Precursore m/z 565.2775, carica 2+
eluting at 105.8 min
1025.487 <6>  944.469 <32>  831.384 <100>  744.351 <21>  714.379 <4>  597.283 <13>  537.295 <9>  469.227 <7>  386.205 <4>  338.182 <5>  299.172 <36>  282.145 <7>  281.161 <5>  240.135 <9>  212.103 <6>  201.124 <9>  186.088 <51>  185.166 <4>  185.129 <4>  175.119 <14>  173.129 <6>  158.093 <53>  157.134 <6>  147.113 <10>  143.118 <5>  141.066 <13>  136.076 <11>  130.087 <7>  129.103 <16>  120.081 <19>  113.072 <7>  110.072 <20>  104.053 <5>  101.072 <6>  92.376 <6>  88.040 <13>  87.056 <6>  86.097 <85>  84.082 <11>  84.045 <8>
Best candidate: NAISFQMYR 0.99
Modified residues: none
Molecular formula: C50H76N14O14S
Calculated monoisotopic mass: 1128.5386 Da
Backbone bonds with an ion: 7 of 8
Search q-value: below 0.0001
From protein: Enoyl-CoA delta isomerase 2 (Eci2, Q9WUR2)
Taxon: Mus musculus
Ion assignments:
175.119: y1
338.182: y2
469.227: y3
597.283: y4
744.351: y5
831.384: y6
944.469: y7
186.088: b2
299.172: b3
386.205: b4
281.161: b3-H2O
282.145: b3-NH3
87.056: a1
158.093: a2
157.134: int(AI-CO)
173.129: int(IS-CO)
185.129: int(AI)
201.124: int(IS)
84.045: Q-NH3 immonium
86.097: L/I immonium
101.072: Q immonium
104.053: M immonium
120.081: F immonium
136.076: Y immonium

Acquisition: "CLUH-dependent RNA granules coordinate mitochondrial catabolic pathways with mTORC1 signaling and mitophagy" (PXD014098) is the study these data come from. Sampled organism(s): Mus musculus. Proteins extracted in 4% SDS, acetone precipitated, reduced/alkylated, LysC/trypsin digested, SDB-RPS StageTip desalted; Easy nLC 1000 with 50 cm C18 column, 240 min gradient, Q Exactive Plus DDA top10 HCD; MaxQuant LFQ. Experimental condition: material: primary hepatocytes; genotype: liver-specific Cluh knockout. Proteolysis: trypsin. Fragmentation: HCD.